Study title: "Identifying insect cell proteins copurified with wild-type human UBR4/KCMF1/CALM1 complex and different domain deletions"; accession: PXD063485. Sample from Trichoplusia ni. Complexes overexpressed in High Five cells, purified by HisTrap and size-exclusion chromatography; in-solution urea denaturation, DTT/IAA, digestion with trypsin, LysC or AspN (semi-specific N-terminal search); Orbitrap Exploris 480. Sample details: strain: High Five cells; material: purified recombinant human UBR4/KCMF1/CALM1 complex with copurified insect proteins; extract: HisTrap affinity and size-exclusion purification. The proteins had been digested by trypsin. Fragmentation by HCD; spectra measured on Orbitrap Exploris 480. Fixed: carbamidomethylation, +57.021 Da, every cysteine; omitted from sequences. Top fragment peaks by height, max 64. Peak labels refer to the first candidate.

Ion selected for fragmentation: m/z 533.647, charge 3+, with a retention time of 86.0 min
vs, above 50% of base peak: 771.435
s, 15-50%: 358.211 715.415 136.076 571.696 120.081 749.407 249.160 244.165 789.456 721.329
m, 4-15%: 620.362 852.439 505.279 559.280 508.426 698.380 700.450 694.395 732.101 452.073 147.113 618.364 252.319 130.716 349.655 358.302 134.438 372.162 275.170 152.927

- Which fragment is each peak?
  120.081 imm(F), 147.113 y1, 244.165 y2, 358.211 y3, 505.279 y4, 618.364 y5, 698.380 y6-NH3, 715.415 y6, 771.435 b7

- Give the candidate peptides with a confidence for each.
  LVIRSSDIPLFNPK - secure, 99%

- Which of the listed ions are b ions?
  b7.

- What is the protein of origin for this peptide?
  Uncharacterized protein LOC113505205 (LOC113505205, A0A7E5WS51), residues 367 to 380.